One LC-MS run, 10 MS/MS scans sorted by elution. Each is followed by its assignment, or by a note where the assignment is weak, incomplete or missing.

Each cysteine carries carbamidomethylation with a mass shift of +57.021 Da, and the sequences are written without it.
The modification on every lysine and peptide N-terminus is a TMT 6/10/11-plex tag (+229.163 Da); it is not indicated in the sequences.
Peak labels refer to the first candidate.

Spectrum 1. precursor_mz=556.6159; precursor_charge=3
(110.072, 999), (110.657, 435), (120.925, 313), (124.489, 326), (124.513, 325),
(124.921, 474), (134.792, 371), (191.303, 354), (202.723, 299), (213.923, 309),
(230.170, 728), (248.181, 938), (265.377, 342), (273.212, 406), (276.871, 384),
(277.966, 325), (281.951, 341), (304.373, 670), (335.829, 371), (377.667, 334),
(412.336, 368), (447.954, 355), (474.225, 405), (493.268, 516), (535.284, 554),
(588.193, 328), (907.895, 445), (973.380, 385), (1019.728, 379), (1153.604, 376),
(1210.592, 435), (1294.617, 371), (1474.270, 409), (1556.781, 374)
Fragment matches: none
First choice: unidentified

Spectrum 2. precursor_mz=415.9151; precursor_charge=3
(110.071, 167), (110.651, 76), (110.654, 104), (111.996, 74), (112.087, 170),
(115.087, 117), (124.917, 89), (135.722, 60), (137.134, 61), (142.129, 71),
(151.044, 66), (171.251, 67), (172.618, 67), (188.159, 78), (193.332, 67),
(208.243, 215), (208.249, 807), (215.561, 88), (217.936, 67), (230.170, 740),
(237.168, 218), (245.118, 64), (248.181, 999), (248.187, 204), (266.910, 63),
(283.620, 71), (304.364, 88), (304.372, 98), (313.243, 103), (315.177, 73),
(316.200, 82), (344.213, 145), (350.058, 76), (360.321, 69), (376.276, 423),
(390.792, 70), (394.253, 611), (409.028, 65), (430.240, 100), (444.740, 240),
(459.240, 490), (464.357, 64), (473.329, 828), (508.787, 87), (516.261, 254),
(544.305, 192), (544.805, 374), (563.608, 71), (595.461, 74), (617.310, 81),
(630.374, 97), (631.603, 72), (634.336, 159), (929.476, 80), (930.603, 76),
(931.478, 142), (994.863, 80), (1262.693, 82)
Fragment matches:
112.09  imm(R-NH3)
230.17  cleaved tag
237.17  y2++
315.18  int GTR
344.21  b1
376.28  y1
394.25  y5++
459.24  b2
473.33  y2
516.26  b3
617.31  b4
First choice: NDGTRPK - 90%
Elemental formula: C47[13C]8H94N14[15N]2O16
Share of listed intensity explained: 39%

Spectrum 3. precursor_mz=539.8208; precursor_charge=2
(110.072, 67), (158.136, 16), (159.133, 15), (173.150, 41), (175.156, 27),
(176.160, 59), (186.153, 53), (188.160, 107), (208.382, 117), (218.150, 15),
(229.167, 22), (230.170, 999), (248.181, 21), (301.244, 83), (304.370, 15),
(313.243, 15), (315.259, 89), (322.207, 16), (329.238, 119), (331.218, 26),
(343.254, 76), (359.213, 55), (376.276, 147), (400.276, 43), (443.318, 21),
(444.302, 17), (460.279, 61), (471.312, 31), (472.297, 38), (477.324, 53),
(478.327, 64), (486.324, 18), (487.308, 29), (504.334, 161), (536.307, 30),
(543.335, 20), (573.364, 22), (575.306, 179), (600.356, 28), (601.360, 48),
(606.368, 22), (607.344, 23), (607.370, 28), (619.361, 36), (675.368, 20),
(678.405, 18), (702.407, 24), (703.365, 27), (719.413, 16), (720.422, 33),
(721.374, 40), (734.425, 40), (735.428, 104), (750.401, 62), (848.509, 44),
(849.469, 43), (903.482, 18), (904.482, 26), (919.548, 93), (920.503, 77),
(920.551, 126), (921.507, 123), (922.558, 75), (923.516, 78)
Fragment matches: none
First choice: unidentified

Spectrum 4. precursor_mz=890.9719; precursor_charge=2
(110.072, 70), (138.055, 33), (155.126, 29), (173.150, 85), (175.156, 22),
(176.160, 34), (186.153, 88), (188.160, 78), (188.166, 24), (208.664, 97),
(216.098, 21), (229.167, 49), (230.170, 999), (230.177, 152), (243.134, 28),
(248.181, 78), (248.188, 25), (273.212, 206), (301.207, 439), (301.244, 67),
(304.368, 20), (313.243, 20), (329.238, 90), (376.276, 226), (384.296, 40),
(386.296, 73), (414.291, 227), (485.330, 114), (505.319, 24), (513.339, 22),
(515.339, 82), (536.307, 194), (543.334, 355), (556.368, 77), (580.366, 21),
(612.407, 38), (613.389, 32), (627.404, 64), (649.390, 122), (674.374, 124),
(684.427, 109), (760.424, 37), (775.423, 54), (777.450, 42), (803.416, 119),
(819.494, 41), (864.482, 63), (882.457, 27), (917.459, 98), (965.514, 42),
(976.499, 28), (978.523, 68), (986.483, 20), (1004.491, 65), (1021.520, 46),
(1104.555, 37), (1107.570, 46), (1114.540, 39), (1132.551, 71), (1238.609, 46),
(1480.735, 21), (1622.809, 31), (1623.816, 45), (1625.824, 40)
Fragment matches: none
First choice: unidentified

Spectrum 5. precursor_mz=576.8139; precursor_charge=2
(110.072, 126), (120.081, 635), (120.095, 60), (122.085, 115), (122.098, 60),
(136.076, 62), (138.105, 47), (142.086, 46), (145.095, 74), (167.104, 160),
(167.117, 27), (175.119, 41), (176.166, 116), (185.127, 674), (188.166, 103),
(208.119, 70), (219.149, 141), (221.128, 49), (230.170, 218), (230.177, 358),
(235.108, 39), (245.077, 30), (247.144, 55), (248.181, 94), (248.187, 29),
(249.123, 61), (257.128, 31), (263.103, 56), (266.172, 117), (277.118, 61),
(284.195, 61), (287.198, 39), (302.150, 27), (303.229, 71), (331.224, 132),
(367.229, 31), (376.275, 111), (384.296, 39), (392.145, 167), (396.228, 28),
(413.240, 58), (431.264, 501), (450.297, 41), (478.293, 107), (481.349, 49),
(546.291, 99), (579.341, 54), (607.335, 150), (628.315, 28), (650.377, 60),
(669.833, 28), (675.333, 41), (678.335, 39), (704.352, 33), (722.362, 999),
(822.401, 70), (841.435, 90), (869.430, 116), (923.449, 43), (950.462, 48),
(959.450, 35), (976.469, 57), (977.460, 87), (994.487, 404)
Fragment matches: none
First choice: no peptide assigned

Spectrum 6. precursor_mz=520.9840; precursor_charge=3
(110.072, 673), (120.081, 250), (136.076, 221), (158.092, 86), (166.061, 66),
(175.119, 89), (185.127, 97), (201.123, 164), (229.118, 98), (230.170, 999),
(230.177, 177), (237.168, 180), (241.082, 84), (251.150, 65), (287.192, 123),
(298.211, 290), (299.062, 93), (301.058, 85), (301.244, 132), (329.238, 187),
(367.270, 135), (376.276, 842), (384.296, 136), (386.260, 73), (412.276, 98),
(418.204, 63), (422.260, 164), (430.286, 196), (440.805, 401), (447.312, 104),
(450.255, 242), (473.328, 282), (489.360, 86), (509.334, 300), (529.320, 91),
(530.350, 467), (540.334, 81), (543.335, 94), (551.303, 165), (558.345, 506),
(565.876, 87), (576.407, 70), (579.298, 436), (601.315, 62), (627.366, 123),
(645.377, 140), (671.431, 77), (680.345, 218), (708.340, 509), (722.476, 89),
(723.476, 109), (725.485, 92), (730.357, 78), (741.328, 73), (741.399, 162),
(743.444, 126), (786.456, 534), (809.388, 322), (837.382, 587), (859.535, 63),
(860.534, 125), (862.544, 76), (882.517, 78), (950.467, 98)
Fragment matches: none
First choice: no reliable match

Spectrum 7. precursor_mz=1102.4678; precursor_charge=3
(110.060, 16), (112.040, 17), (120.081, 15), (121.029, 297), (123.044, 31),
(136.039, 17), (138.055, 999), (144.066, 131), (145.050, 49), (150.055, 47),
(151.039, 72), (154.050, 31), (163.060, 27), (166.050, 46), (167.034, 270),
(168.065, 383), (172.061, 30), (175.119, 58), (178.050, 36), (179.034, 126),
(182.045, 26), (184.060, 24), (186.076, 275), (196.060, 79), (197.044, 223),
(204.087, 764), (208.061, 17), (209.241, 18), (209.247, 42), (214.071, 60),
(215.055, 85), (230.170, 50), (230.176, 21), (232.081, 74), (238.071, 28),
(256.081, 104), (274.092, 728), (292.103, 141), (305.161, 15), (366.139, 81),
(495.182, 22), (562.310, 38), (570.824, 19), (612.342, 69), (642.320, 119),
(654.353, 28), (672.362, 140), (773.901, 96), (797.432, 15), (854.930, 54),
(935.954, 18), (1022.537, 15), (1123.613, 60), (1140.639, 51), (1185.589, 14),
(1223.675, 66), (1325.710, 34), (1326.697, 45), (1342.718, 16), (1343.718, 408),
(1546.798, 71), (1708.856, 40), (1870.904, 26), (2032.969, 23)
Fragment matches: none
First choice: not identified

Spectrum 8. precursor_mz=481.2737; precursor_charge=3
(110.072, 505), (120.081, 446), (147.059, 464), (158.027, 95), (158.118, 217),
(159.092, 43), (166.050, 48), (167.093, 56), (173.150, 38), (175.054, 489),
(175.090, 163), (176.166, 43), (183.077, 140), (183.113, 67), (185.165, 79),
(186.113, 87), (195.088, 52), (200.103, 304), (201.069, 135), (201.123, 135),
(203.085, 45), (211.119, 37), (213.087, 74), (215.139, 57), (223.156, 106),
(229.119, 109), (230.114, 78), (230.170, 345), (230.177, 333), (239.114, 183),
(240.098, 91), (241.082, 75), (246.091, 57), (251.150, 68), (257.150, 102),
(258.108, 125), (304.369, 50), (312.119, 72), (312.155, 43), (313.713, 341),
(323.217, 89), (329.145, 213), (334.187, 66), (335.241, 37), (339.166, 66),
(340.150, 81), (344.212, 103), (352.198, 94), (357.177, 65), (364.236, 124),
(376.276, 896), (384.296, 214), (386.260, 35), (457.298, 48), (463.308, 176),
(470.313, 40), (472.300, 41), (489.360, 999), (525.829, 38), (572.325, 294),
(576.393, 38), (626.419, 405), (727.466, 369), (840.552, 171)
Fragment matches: none
First choice: unidentified

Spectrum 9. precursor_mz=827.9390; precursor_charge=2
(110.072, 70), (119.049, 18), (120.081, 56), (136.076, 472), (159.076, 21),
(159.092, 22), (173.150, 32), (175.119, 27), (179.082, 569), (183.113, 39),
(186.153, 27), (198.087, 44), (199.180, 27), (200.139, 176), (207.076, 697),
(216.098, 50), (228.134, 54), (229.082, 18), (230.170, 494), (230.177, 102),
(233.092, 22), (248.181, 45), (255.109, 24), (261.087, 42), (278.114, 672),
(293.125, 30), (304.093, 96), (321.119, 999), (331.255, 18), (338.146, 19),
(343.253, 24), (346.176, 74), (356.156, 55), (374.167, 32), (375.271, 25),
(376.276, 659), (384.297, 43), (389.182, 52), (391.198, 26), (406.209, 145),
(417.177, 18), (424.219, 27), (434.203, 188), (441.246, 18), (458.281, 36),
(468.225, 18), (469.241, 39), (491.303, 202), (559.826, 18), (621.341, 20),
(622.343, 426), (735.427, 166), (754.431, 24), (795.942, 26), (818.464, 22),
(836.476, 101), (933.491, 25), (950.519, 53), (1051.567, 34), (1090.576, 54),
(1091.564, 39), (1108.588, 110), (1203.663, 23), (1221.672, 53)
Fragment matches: none
First choice: none found

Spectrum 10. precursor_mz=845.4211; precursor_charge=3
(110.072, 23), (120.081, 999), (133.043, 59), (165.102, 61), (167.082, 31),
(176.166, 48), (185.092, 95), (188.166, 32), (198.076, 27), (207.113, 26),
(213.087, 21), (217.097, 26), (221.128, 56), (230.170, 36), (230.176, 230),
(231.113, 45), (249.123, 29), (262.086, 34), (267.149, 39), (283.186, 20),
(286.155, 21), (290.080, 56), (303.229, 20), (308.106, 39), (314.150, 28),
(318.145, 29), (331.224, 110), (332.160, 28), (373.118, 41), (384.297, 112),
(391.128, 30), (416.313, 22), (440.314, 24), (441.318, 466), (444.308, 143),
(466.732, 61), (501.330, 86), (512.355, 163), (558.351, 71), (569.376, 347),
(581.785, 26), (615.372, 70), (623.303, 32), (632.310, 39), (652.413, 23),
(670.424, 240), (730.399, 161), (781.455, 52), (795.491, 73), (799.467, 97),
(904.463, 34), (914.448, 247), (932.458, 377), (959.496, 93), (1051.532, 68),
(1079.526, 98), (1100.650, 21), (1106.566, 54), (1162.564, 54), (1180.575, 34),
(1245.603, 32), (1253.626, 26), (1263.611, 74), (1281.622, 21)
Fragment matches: none
First choice: unknown

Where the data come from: The sample was prepared from Homo sapiens. Human cells were infected with SARS-CoV-2 and their proteome and translatome were profiled at 2, 6, 10 and 24 hours after infection. Samples were multiplexed with TMT labelling, with a bridge channel of control sample, and the pooled multiplex was fractionated by high-pH reversed-phase chromatography. Conditions of this sample: run type: fraction series; material: cells; fraction: 4. Digested with trypsin. Acquisition details: instrument Q Exactive HF, fragmentation HCD.